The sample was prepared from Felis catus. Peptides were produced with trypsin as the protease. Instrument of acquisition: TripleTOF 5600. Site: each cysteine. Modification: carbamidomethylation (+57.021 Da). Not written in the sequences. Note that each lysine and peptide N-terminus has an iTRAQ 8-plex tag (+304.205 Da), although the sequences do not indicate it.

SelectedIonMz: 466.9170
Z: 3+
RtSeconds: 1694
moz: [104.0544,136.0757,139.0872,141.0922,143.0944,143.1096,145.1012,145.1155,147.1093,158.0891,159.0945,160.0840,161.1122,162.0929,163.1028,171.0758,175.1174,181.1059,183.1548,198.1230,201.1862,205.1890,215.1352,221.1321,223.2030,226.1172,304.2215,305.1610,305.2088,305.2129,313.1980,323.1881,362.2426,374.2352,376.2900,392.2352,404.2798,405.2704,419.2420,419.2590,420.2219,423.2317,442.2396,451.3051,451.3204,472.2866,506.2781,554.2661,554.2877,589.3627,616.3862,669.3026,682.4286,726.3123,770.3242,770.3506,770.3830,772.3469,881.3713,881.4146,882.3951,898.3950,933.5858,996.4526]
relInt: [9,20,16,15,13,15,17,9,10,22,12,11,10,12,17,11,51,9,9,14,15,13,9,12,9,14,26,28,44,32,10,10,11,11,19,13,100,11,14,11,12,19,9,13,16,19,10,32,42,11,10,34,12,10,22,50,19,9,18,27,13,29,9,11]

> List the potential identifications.
VPQTDMTFR
Estimated confidence: 99%
Other candidates: nothing close

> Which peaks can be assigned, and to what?
M immonium (104.0544) | y1-NH3 (158.0891) | y1 (175.1174) | y2-NH3 (305.1610) | cleaved tag (305.2088) | a1 (376.2900) | b1 (404.2798) | y3 (423.2317) | y4 (554.2661) | y5 (669.3026) | y6 (770.3506) | y7-NH3 (881.3713) | y7 (898.3950)

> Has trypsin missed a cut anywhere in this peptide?
Count: 0.

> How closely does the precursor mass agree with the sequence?
The calculated m/z comes out at 466.9166, for an error of +0.8 ppm.